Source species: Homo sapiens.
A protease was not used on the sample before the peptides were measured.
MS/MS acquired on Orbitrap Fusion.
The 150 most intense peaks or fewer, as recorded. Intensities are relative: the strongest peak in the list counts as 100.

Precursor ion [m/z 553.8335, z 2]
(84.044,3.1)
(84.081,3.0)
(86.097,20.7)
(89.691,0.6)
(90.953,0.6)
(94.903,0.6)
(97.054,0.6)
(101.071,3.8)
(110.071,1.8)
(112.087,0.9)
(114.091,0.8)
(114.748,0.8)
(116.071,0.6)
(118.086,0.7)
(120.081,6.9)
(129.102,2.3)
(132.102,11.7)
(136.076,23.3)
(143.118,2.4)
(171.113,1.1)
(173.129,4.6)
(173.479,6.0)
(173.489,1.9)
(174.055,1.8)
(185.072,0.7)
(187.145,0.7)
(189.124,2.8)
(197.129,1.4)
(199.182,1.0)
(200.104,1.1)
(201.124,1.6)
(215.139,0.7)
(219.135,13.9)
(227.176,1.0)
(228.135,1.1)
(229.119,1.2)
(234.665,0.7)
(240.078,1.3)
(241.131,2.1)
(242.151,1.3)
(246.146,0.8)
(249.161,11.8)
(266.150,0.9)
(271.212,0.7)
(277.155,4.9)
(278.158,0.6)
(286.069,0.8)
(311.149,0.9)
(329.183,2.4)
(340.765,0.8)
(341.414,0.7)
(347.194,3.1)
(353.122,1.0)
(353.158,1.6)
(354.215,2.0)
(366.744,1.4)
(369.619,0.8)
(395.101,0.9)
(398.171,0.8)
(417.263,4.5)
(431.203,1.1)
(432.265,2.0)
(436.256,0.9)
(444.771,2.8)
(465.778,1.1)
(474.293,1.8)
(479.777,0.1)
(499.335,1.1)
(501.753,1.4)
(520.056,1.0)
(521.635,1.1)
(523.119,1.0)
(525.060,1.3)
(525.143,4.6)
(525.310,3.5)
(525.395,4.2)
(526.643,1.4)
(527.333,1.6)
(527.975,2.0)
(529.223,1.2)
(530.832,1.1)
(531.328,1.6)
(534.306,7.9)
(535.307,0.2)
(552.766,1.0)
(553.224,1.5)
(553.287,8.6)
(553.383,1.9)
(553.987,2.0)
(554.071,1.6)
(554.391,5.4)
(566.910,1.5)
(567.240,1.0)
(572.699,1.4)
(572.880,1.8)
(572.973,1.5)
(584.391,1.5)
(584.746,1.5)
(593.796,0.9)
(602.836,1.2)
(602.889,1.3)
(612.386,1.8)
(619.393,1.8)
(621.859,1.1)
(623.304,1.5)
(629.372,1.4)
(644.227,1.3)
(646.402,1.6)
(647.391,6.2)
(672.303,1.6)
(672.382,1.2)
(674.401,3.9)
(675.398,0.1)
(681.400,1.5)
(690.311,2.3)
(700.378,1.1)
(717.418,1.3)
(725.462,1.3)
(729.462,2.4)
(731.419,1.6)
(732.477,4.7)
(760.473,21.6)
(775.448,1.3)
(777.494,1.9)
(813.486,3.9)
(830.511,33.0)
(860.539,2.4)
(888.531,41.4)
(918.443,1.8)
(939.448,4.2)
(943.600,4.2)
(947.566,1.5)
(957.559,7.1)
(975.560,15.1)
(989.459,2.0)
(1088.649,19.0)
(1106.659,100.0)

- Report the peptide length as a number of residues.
  9 residues.

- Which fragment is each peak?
  132.10 y1, 219.14 y2, 347.19 y3, 729.46 y6, 830.51 y7, 943.60 y8, 277.16 b2, 534.31 b4, 647.39 b5, 760.47 b6, 888.53 b7, 444.77 b7^2+, 975.56 b8, 114.09 y1-18, 201.12 y2-18, 329.18 y3-18, 813.49 y7-17, 629.37 b5-18, 436.26 b7-17^2+, 957.56 b8-18, 479.78 b8-17^2+, 249.16 a2, 619.39 a5, 732.48 a6, 860.54 a7, 947.57 a8, 1106.66 precursor, 187.15 internal LT-28, 197.13 internal LT-18, 199.18 internal LL-28, 215.14 internal LT, 227.18 internal LL, 242.15 internal LQ, 84.04 immonium Q-17, 86.10 immonium L/I, 101.07 immonium Q, 112.09 immonium R-17, 136.08 immonium Y, 278.16 b2 13C, 535.31 b4 13C

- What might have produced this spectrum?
  1) YLTRLLQSL, probability 99%